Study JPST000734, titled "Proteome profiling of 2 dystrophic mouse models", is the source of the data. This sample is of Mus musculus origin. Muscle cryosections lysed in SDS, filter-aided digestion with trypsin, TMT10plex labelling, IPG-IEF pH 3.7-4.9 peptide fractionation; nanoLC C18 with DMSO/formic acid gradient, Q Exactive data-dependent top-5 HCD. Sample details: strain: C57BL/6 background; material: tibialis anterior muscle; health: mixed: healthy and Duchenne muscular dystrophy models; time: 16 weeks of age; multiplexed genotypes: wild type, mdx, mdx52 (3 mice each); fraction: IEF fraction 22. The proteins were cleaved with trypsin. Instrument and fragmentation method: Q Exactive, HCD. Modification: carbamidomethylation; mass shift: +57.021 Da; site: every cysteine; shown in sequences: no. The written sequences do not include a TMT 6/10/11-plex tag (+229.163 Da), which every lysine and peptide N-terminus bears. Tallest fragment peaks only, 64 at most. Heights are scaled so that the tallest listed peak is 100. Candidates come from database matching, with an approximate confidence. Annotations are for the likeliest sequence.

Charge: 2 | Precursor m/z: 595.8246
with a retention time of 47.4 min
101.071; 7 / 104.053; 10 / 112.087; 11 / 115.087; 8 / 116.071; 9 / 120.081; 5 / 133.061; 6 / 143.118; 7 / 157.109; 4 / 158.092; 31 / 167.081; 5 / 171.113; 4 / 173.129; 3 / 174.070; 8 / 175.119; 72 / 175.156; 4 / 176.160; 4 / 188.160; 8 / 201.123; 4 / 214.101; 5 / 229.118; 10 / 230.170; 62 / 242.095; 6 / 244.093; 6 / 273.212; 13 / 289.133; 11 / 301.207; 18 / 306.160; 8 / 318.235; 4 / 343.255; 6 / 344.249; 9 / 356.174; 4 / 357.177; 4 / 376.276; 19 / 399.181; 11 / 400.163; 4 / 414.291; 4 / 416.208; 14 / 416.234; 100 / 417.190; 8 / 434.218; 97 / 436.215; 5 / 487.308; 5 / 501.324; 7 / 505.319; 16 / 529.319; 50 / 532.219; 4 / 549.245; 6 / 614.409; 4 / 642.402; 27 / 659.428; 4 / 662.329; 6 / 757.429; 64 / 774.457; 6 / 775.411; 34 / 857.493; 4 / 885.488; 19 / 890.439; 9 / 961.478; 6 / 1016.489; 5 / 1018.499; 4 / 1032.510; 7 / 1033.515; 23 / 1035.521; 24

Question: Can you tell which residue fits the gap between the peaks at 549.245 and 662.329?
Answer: Difference 113.084, in line with leucine or isoleucine (L/I) (residue mass 113.084).

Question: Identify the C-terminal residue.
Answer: Arginine, symbol R.

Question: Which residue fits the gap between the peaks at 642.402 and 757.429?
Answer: A gap of 115.027 fits aspartate (D), residue mass 115.027.

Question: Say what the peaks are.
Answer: 416.234 = b2 | 434.218 = y3 | 175.119 = y1 | 757.429 = b5 | 230.170 = tag ion | 529.319 = b3 | 775.411 = y6 | 158.092 = y1-17 | 642.402 = b4 | 885.488 = b6 | 301.207 = b1 | 416.208 = y3-18 | 273.212 = a1 | 112.087 = imm. R-17 | 289.133 = y2-17 | 104.053 = imm. M | 229.118 = internal-DI | 890.439 = y7 | 306.160 = y2 | 417.190 = y3-17 | 501.324 = a3 | 101.071 = imm. Q | 244.093 = internal-DQ | 549.245 = y4 | 662.329 = y5 | 201.123 = internal-DI-28 | 357.177 = internal-LDQ | 857.493 = a6 | 614.409 = a4 | 157.109 = y1-18 | 532.219 = y4-17

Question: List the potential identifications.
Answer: ADILDQMR (near certain)

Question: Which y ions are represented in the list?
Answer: y1, y2, y3, y4, y5, y6 and y7.